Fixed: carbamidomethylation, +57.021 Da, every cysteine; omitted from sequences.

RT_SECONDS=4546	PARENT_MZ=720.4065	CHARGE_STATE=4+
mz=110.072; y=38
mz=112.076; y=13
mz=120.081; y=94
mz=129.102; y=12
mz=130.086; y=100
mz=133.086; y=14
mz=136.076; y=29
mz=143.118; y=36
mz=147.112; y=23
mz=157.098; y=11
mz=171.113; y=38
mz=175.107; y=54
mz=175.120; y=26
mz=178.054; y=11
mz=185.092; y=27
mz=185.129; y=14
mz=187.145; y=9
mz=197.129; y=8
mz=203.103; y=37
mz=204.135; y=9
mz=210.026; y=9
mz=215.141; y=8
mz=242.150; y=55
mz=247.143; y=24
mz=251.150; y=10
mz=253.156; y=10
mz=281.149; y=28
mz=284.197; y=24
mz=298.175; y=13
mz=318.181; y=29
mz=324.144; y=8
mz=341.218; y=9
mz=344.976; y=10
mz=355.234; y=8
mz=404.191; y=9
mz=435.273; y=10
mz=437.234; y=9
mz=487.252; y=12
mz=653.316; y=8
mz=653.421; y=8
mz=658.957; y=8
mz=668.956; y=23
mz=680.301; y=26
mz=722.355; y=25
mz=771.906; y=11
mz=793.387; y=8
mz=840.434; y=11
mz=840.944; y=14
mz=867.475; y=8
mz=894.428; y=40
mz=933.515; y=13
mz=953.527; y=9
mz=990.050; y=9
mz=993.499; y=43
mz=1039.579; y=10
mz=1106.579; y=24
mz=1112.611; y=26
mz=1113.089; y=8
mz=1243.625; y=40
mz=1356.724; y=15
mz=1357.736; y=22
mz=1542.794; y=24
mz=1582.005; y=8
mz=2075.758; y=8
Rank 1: TTLGIAVFVAILHWLHLVTLFENDR
Assignment confidence: very high
Not ruled out: none close
Modified residues: none; Molecular formula: C137H212N34O34; Matched intensity: 64%; Organism: Homo sapiens; Precursor neutral mass: 2877.597 Da; Order not shown by the fragments: L3-A10, F21-E22, N23-D24
Ion assignments:
110.07: imm H
120.08: imm F
143.12: internal LG-CO
171.11: internal LG
175.11: a2
175.12: y1
185.09: b2-H2O
185.13: internal IA
187.15: internal TL-CO
197.13: internal TL-H2O
203.10: b2
215.14: internal TL
242.15: internal GIA
247.14: internal VF
251.15: internal LH
284.20: internal LGI
298.18: b3-H2O
318.18: internal AVF
324.14: internal HW
341.22: internal GIAV
355.23: internal LGIA
404.19: y3
435.27: internal AILH
680.30: y5
771.91: y12^2
793.39: y6
840.43: y13^2
894.43: y7
953.53: y15^2
993.50: y8
1106.58: y9
1243.63: y10
1356.72: y11
1357.74: y11+i
1542.79: y12

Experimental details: The sample material stems from Homo sapiens. The sample: material: ejaculated spermatozoa. Digestion was done with trypsin. Precursors were fragmented using HCD.